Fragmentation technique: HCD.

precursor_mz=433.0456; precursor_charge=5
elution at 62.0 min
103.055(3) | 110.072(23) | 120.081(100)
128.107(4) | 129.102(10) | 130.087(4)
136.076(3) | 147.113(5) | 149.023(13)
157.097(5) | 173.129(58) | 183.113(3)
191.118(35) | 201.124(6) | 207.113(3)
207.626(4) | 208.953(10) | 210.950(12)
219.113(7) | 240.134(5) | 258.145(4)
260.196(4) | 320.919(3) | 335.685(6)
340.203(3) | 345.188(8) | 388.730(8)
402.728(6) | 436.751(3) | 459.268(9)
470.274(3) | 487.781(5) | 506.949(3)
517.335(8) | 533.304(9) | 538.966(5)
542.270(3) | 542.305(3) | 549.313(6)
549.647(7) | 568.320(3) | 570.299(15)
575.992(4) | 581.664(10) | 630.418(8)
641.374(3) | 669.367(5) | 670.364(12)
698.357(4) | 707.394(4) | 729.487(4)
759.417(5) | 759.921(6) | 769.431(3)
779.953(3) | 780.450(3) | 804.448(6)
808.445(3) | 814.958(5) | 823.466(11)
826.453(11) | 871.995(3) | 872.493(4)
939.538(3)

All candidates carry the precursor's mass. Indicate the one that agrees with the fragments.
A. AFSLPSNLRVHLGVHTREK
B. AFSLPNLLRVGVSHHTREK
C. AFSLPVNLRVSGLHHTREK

The answer is A. b and y ions with a match: 15 for A, 10 for B and 10 for C.

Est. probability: 99%
Matched peaks:
ion	m/z
immonium F	120.081
internal SL-CO	173.129
a2	191.118
immonium H	110.072
y5	670.364
y7	826.453
y14²⁺	823.466
y15³⁺	581.664
y1-H2O	129.102
y4	533.304
b2	219.113
y14³⁺ isotope	549.647
y5²⁺	335.685
y14³⁺	549.313
internal SL	201.124
y1	147.113
internal GV	157.097
b15²⁺	814.958
y2-H2O	258.145
y3-H2O²⁺	207.626
y15²⁺ isotope	872.493
y1-NH3	130.087
y8	939.538
y13²⁺ isotope	780.450
y7-H2O	808.445
internal PSNLR	568.320
y8²⁺	470.274
y15²⁺	871.995
internal SL-H2O	183.113
y6	769.431
y13²⁺	779.953